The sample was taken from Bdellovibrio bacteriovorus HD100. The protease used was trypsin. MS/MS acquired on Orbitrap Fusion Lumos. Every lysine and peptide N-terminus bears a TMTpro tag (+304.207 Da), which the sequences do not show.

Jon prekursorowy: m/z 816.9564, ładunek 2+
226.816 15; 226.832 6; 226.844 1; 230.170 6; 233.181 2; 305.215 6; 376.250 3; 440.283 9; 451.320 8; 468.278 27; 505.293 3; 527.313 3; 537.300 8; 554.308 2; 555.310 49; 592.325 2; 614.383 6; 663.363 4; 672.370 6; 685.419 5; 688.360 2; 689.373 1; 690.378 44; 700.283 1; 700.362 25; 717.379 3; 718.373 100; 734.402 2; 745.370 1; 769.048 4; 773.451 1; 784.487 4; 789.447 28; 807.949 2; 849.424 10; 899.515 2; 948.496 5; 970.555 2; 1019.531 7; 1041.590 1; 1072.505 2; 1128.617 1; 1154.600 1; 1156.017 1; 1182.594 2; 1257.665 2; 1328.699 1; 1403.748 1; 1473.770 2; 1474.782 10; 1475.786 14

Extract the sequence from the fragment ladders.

The neutral mass is 1631.898 Da for the 2+ precursor at m/z 816.9564.

y ladder (C-terminus first), start = water + proton (19.018):
y1 451.320: +432.302 = K(+304.21)
y2 614.383: +163.063 = Y
y3 685.419: +71.036 = A
y4 784.487: +99.068 = V
y5 899.515: +115.028 = D
y6 970.555: +71.040 = A
y7 1041.590: +71.035 = A
y8 1128.617: +87.027 = S
y9 1257.665: +129.048 = E
From the final y ion to the full peptide (MH+): 375.24 = A with the terminal +304.21

For the b series, read from the N-terminus and start from a proton (1.007):
b1 376.250: +375.243 = A with the terminal +304.21
b2 505.293: +129.043 = E
b3 592.325: +87.032 = S
b4 663.363: +71.038 = A
b5 734.402: +71.039 = A
b6 849.424: +115.022 = D
b7 948.496: +99.072 = V
b8 1019.531: +71.035 = A
b9 1182.594: +163.063 = Y
From the last b ion to the whole peptide (MH+ - H2O): 432.30 = K(+304.21)

Peptide match AESAADVAYK; calc. mass 1631.902 Da.

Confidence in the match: almost certain, 99%
Peak assignments:
451.32	y1
614.38	y2
685.42	y3
784.49	y4
899.52	y5
970.56	y6
1041.59	y7
1128.62	y8
1257.67	y9
376.25	b1
505.29	b2
592.33	b3
663.36	b4
734.40	b5
849.42	b6
948.50	b7
1019.53	b8
1182.59	b9
1154.60	a9
807.95	p-H2O++
305.22	cleaved tag